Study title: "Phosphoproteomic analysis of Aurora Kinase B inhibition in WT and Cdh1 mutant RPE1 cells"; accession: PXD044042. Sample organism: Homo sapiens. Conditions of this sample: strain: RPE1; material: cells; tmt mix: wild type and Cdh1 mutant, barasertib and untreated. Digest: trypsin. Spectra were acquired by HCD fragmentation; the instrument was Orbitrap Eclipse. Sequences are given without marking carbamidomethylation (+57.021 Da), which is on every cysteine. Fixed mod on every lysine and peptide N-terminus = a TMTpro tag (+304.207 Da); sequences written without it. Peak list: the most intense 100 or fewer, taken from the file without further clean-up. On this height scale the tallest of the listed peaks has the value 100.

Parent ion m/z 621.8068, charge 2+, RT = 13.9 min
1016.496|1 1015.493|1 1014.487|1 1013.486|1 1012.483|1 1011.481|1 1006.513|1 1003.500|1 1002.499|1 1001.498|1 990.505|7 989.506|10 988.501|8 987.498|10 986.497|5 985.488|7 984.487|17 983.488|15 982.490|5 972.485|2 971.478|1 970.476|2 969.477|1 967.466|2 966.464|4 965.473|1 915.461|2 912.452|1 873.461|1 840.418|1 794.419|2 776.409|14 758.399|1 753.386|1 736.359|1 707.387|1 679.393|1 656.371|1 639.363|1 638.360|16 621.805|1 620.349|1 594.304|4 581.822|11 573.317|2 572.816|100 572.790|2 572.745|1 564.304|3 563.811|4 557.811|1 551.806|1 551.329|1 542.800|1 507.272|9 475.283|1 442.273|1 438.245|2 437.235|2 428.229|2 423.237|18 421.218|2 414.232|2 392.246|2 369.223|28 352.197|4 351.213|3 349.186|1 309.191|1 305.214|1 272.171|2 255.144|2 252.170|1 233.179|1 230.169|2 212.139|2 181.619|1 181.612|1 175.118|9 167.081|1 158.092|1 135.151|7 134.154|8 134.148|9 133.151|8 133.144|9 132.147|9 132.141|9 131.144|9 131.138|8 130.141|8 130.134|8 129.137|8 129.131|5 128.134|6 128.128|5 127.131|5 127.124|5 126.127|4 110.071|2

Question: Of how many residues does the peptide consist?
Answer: The peptide has 8 residues.

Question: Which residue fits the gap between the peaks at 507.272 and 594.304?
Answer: The spacing of 87.032 matches serine (S), whose residue mass is 87.032.

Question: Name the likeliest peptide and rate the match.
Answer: SDSLS(+79.97)PPR
ID confidence: high, 99%

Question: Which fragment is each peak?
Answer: reporter ion (126.127) | reporter ion (127.124) | reporter ion (127.131) | reporter ion (128.128) | reporter ion (128.134) | reporter ion (129.131) | reporter ion (129.137) | reporter ion (130.134) | reporter ion (130.141) | reporter ion (131.138) | reporter ion (131.144) | reporter ion (132.141) | reporter ion (132.147) | reporter ion (133.144) | reporter ion (133.151) | reporter ion (134.148) | reporter ion (134.154) | reporter ion (135.151) | y(1)-NH3 (158.092) | y(1) (175.118) | y(2)-NH3 (255.144) | y(2) (272.171) | whole tag (305.214) | y(3)-H2O (351.213) | y(3)-NH3 (352.197) | y(3) (369.223) | b(1) (392.246) | y(4)-H3PO4 (438.245) | b(2) (507.272) | y(5)-H3PO4 (551.329) | prec-H3PO4(2+) (572.816) | prec-H3PO4(2+)+i (573.317) | b(3) (594.304) | prec(2+) (621.805) | y(6)-H3PO4 (638.360) | y(6)-H3PO4+i (639.363) | a(4) (679.393) | b(4) (707.387) | y(7)-H3PO4 (753.386) | b(5)-H3PO4 (776.409) | b(6)-H3PO4 (873.461)

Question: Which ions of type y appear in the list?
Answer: y1, y2 and y3.